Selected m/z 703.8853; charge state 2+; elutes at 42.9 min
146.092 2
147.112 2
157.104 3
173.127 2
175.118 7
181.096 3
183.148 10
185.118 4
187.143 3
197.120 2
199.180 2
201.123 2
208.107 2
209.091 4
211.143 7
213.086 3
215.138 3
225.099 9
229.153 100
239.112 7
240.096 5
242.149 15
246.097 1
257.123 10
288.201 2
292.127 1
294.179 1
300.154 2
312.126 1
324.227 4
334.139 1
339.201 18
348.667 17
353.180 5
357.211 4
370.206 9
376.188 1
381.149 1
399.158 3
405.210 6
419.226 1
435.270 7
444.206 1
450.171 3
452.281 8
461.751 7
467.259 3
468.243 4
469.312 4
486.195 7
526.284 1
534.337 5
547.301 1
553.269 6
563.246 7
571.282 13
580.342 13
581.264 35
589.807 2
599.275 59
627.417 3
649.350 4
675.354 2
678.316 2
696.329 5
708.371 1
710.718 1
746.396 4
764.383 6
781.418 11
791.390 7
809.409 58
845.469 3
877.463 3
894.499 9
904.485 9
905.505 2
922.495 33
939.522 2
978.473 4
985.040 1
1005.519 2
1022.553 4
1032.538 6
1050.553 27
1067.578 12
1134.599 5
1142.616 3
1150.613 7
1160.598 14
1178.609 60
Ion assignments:
- int SL-CO, 173.127
- int SL, 201.123
- y2-H2O, 211.143
- b2, 225.099
- y2, 229.153
- int LQ, 242.149
- int QQ, 257.123
- b3, 312.126
- int LPI, 324.227
- y3-H2O, 339.201
- b7++, 348.667
- y3, 357.211
- int LQQ, 370.206
- b4-H2O, 381.149
- b4, 399.158
- b8++, 405.210
- int PILQ, 452.281
- b9++, 461.751
- y4-H2O, 467.259
- y4-NH3, 468.243
- b5, 486.195
- a6, 571.282
- int PILQQ, 580.342
- b6-H2O, 581.264
- b11++, 589.807
- b6, 599.275
- b7-H2O, 678.316
- b7, 696.329
- a8, 781.418
- b8, 809.409
- a9, 894.499
- b9-H2O, 904.485
- b9, 922.495
- a10, 1022.553
- b10-H2O, 1032.538
- b10, 1050.553
- a11, 1150.613
- b11-H2O, 1160.598
- b11, 1178.609
Shortlist:
- HSSSSLPILQQPI (confidence 99%)
Modified residues: none; Chemical formula: C62H103N17O20; Mass error: -0.3 ppm; Share of listed intensity explained: 77%; Bonds covered: 10 of 12; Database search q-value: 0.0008; Measured neutral mass: 1405.756 Da; Cleavage: one end was not made by the enzyme

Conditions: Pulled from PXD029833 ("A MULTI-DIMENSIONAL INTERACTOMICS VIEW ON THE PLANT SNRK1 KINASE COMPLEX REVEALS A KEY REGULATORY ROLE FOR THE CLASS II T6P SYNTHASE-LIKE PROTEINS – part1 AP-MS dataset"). organism=Arabidopsis thaliana. Protease for the digest: trypsin.